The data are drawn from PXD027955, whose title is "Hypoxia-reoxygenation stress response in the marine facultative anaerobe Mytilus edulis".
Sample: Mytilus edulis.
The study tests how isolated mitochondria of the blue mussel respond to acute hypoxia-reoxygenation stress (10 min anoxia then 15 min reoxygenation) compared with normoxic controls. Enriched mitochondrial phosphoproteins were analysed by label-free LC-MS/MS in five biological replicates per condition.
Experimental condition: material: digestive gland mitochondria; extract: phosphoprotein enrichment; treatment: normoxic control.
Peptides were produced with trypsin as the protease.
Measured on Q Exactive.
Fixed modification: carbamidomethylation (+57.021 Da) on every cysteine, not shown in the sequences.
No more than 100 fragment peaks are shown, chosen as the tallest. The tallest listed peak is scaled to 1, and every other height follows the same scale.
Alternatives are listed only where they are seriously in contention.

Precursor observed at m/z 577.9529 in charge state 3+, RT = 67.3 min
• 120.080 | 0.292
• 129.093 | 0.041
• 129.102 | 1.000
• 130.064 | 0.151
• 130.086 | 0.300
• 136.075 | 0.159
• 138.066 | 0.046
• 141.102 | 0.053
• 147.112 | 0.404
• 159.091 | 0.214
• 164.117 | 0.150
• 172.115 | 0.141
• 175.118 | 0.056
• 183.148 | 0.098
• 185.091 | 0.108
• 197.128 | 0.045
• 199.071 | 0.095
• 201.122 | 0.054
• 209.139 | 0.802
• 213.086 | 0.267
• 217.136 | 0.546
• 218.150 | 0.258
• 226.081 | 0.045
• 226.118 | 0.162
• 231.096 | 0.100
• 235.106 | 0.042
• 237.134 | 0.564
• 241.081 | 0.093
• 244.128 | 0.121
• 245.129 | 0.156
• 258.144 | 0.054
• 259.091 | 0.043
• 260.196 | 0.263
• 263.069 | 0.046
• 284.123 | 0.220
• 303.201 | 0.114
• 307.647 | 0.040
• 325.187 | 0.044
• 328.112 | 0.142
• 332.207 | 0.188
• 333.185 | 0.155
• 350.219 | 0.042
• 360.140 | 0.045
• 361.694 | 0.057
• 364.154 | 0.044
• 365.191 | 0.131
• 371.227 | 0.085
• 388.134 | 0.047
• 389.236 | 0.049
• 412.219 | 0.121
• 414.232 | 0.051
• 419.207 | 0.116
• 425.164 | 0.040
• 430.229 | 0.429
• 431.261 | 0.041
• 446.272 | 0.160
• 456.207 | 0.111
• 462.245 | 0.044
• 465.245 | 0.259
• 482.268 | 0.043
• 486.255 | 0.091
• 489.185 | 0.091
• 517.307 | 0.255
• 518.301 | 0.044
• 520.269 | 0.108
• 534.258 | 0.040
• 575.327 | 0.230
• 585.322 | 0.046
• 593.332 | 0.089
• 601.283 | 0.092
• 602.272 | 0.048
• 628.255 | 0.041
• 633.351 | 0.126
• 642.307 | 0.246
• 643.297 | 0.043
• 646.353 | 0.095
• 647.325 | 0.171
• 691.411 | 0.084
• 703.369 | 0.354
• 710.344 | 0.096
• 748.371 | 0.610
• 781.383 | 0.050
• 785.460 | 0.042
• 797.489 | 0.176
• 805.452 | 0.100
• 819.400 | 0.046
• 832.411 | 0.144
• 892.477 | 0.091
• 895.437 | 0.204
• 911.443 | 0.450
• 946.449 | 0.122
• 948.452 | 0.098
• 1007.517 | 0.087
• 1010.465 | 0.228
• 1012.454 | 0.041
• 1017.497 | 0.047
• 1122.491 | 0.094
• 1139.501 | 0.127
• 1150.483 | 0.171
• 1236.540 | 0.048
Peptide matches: none found
Observed mass: 1730.837 Da